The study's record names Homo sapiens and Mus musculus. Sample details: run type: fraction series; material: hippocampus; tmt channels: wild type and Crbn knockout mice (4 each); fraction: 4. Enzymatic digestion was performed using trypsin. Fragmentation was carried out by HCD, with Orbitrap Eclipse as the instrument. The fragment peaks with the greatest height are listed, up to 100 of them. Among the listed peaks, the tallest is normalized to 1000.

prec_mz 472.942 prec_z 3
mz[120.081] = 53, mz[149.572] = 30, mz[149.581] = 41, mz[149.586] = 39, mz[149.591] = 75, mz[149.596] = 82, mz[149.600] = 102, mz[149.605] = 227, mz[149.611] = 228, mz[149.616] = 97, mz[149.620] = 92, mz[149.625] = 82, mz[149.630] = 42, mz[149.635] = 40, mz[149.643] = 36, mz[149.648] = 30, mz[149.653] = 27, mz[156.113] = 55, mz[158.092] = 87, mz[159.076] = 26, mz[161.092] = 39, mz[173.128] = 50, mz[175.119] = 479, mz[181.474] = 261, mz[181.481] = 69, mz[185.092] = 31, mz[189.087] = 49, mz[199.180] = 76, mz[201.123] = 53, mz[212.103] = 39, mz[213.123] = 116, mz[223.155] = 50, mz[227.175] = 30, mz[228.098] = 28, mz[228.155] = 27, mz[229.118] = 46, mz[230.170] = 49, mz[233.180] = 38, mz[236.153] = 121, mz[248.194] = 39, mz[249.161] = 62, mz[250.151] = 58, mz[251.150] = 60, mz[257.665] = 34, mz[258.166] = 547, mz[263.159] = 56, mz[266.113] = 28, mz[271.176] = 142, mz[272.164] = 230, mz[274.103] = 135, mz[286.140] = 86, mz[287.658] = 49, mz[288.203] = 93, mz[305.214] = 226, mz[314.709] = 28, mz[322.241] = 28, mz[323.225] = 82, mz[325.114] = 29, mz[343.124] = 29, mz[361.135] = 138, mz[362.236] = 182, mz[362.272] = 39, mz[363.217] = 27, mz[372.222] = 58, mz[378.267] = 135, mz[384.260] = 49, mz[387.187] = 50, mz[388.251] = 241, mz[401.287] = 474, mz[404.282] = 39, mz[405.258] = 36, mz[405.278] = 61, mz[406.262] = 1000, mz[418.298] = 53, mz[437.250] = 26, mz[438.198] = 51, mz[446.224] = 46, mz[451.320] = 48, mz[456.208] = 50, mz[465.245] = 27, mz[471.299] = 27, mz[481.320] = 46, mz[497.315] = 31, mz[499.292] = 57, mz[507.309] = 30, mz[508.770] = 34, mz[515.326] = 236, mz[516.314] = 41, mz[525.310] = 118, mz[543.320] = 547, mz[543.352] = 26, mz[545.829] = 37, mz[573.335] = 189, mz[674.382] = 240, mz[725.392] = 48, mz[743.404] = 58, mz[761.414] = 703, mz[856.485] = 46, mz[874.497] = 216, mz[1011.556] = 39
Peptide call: (tmtpro)-THLSTGDLLR
Confidence: 0.99
Elemental formula: C55[13C]7H106N16[15N]2O19
Calculated monoisotopic mass: 1415.8057 Da
Intensity explained: 61%
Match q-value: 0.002
Measured neutral mass: 1415.804 Da
Order not shown by the fragments: none
Peak identities: y1-NH3 (158.09), int. TG (159.08), int. ST-CO (161.09), int. LS-CO (173.13), y1 (175.12), int. ST (189.09), int. LL-CO (199.18), int. LS (201.12), int. HL-CO (223.16), int. LL (227.18), int. DL (229.12), y4-NH3(2+) (250.15), int. HL (251.15), b2-H2O(2+) (263.16), y2-NH3 (271.18), b2(2+) (272.16), int. TGD (274.10), int. GDL (286.14), y2 (288.20), whole tag (305.21), int. STGD (361.14), b4-H2O(2+) (363.22), b4(2+) (372.22), a1 (378.27), y3-NH3 (384.26), int. TGDL (387.19), y3 (401.29), b1 (406.26), y4-NH3 (499.29), b7(2+) (508.77), a2 (515.33), y4 (516.31), b2-H2O (525.31), b2 (543.32), y5 (573.34), y6 (674.38), y7-H2O (743.40), y7 (761.41), y8-H2O (856.49), y8 (874.50), y9 (1011.56)